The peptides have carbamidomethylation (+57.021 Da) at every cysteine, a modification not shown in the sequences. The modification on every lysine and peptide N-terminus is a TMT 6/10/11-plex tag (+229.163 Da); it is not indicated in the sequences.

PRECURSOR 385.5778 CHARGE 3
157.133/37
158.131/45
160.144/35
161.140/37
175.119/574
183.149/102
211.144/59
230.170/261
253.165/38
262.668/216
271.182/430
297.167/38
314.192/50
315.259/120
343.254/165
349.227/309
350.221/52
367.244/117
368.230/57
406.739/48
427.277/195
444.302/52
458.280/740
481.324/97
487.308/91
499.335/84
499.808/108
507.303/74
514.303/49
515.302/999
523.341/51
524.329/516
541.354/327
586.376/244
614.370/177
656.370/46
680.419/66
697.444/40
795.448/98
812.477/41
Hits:
* IN[Deamidated]GVPLRR | very high, 99%
Mods: deamidation on N2
Molecular formula: C48[13C]4H92N15[15N]O13
Calculated mass: 1153.7134 Da
Precursor error: -1.6 ppm
Bonds covered: 6 of 7
Precursor neutral mass: 1153.712 Da
Labelled peaks: 175.119: y1, 183.149: int PL-CO, 211.144: int PL, 230.170: whole tag, 262.668: y4-NH3^2, 271.182: y4^2, 314.192: y2-NH3, 315.259: a1, 343.254: b1, 349.227: y6^2, 367.244: int PLR, 406.739: y7^2, 427.277: y3-NH3, 444.302: y3, 458.280: b2, 487.308: a3, 515.302: b3, 524.329: y4-NH3, 541.354: y4, 586.376: a4, 614.370: b4, 680.419: y6-NH3, 697.444: y6, 795.448: y7-NH3, 812.477: y7

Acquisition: Sampled organism(s): Arabidopsis thaliana. Experimental condition: material: seedling. The proteins had been digested by trypsin. Setup: Q Exactive, HCD.